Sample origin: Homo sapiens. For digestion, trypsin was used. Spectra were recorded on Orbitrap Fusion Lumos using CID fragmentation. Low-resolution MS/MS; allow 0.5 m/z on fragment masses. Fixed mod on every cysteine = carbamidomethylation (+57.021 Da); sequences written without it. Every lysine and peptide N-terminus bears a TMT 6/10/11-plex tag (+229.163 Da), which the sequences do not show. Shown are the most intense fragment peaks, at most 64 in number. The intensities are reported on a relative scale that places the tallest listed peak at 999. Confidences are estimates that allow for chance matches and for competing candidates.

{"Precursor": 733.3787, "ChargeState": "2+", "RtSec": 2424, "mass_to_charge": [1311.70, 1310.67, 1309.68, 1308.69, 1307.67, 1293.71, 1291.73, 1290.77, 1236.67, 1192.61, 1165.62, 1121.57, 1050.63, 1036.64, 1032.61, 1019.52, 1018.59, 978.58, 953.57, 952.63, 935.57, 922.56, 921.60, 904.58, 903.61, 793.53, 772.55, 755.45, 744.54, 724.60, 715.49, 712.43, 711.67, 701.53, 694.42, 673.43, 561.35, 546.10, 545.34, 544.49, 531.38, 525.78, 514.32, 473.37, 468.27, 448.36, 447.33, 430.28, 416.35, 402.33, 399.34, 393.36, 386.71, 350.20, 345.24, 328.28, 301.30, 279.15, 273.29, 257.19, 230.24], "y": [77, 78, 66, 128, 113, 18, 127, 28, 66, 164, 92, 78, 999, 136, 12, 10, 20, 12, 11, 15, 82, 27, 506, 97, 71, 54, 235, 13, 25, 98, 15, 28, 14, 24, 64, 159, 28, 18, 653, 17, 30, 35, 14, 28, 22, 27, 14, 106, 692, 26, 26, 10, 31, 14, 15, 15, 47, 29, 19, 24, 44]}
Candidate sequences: {"AEDQVYDAAVR": 0.99}
Elemental formula: C60[13C]4H101N16[15N]O22 | Monoisotopic mass: 1464.7412 Da | Share of listed intensity explained: 81% | Cleavages seen: 10 of 10 | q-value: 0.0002 | Organism: Homo sapiens | Measured neutral mass: 1464.743 Da | Order not shown by the fragments: none
What each peak is: 416.35 is y4, 531.38 is y5, 694.42 is y6, 793.53 is y7, 921.60 is y8, 1036.64 is y9, 1165.62 is y10, 301.30 is b1, 430.28 is b2, 545.34 is b3, 673.43 is b4, 772.55 is b5, 935.57 is b6, 1050.63 is b7, 1121.57 is b8, 1192.61 is b9, 1291.73 is b10, 399.34 is y4-17, 903.61 is y8-18, 904.58 is y8-17, 1018.59 is y9-18, 755.45 is b5-17, 1032.61 is b7-18, 273.29 is a1, 402.33 is a2, 744.54 is a5, 724.60 is precursor-18^2+, 922.56 is y8 isotope